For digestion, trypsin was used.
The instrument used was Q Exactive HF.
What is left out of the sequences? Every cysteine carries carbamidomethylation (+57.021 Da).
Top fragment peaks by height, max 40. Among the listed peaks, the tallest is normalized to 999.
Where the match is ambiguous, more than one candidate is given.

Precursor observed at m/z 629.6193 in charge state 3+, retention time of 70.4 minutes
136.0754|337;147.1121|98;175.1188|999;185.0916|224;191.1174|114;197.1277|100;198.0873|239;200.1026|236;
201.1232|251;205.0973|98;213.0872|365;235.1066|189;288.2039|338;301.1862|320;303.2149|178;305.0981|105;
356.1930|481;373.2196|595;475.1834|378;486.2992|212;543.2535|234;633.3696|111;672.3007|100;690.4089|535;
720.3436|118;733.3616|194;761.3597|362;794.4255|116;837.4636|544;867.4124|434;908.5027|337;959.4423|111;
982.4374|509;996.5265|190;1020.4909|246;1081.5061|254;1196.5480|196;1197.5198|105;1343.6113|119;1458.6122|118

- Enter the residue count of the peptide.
  15 residues long.

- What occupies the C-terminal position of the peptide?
  Arginine, i.e. R.

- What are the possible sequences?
  ISMPDFDVDFCQEKR, confident

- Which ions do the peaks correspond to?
  y1 175.12 | b2 201.12 | y2 303.21 | internal PDFD 475.18 | y10(2+) 672.30 | y5 720.34 | y6 867.41 | y7 982.44 | y8 1081.51 | y10 1343.61

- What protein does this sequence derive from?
  DNA polymerase III subunit alpha (dnaE, N0B3B2, Hyphomicrobium denitrificans), residues 425 to 439.